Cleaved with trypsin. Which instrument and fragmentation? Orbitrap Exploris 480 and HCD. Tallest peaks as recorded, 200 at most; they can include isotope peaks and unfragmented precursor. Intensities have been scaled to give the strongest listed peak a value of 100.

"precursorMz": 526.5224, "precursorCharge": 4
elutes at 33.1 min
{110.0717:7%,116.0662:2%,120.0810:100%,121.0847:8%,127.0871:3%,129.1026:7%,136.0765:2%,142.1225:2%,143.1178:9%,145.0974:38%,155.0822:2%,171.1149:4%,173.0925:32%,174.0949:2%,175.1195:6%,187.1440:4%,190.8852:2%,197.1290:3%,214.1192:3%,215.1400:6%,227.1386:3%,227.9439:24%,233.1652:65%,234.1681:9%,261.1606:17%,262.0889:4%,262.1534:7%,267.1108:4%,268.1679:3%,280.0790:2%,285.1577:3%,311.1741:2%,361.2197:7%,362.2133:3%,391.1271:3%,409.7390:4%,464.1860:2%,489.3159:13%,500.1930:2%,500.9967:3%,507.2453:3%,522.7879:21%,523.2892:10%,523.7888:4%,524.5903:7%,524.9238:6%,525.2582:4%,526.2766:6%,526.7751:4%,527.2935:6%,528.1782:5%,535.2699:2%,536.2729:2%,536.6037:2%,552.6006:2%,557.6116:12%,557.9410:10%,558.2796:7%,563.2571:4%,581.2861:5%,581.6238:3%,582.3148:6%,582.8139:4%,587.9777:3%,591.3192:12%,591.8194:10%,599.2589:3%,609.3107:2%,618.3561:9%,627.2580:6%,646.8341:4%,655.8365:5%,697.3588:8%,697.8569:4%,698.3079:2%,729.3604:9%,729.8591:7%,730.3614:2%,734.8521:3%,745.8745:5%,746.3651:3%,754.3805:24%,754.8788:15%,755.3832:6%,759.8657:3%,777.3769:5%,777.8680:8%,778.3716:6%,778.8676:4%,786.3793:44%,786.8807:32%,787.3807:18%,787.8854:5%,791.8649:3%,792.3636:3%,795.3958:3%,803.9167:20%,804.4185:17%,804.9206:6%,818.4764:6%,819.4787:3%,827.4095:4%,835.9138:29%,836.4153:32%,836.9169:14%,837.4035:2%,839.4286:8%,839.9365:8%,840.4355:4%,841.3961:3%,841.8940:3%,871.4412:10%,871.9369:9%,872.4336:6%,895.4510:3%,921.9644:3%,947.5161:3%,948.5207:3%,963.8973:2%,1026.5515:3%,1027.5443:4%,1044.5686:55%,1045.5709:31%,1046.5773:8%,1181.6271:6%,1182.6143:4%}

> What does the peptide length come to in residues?
Peptide length = 18 residues.

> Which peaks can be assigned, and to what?
175.1195 y(1) +R, 262.1534 y(2) +S, 361.2197 y(3) +V, 489.3159 y(4) +K, 618.3561 y(5) +E, 818.4764 y(7) +SL, 409.7390 y(7) 2+, 947.5161 y(8) +E, 1044.5686 y(9) +P, 522.7879 y(9) 2+, 1181.6271 y(10) +H, 591.3192 y(10) 2+, 655.8365 y(11) 2+ +E, 729.3604 y(12) 2+ +M[+15.9949], 786.3793 y(13) 2+ +N, 524.5903 y(13) 3+, 835.9138 y(14) 2+ +V, 557.6116 y(14) 3+, 871.4412 y(15) 2+ +A, 581.2861 y(15) 3+, 921.9644 y(16) 2+ +T, 261.1606 b(2) +FL, 362.2133 b(3) +T, 1026.5515 y(9)-H2O, 1027.5443 y(9)-NH3, 582.3148 y(10)-H2O 2+, 646.8341 y(11)-H2O 2+, 697.3588 y(12)-CH4SO 2+, 754.3805 y(13)-CH4SO 2+, 777.3769 y(13)-H2O 2+, 777.8680 y(13)-NH3 2+, 803.9167 y(14)-CH4SO 2+, 827.4095 y(14)-NH3 2+, 839.4286 y(15)-CH4SO 2+, 734.8521 b(13)-NH3 2+, 233.1652 a(2), 143.1178 AV-CO internal, 145.0974 TA-CO internal, 155.0822 TA-H2O internal, 171.1149 AV internal, 173.0925 TA internal, 187.1440 LT-CO internal, 197.1290 LT-H2O internal, 214.1192 VN internal, 215.1400 LT internal, 267.1108 EH internal, 285.1577 AVN internal, 391.1271 NM[+15.9949]E internal, 110.0717 H immonium, 120.0810 F immonium, 121.0847 F immonium 13C, 174.0949 TA internal 13C, 234.1681 a(2) 13C, 523.2892 y(9) 2+ 13C, 523.7888 y(9) 2+ 13C2, 524.9238 y(13) 3+ 13C, 525.2582 y(13) 3+ 13C2, 557.9410 y(14) 3+ 13C, 558.2796 y(14) 3+ 13C2, 581.6238 y(15) 3+ 13C, 582.8139 y(10)-H2O 2+ 13C, 591.8194 y(10) 2+ 13C, 697.8569 y(12)-CH4SO 2+ 13C, 729.8591 y(12) 2+ 13C, 730.3614 y(12) 2+ 13C2, 754.8788 y(13)-CH4SO 2+ 13C, 755.3832 y(13)-CH4SO 2+ 13C2, 778.3716 y(13)-NH3 2+ 13C, 778.8676 y(13)-NH3 2+ 13C2, 786.8807 y(13) 2+ 13C, 787.3807 y(13) 2+ 13C2, 787.8854 y(13) 2+ 13C3, 804.4185 y(14)-CH4SO 2+ 13C, 804.9206 y(14)-CH4SO 2+ 13C2, 819.4787 y(7) 13C, 836.4153 y(14) 2+ 13C, 836.9169 y(14) 2+ 13C2, 839.9365 y(15)-CH4SO 2+ 13C, 840.4355 y(15)-CH4SO 2+ 13C2, 871.9369 y(15) 2+ 13C, 872.4336 y(15) 2+ 13C2, 948.5207 y(8) 13C, 1045.5709 y(9) 13C, 1046.5773 y(9) 13C2

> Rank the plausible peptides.
FLTAVNM[+15.9949]EHPESLEKVSR
P(correct): 99%
Runners-up: none